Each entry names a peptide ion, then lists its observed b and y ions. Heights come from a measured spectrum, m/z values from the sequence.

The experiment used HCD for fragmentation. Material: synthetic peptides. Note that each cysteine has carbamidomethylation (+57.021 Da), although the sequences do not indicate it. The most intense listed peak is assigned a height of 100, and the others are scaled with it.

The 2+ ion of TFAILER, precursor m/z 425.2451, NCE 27
175.119 6 y1
249.123 22 b2
304.162 3 y2
320.160 9 b3
374.721 1 y6++
417.246 15 y3
530.330 22 y4
601.367 100 y5
748.435 5 y6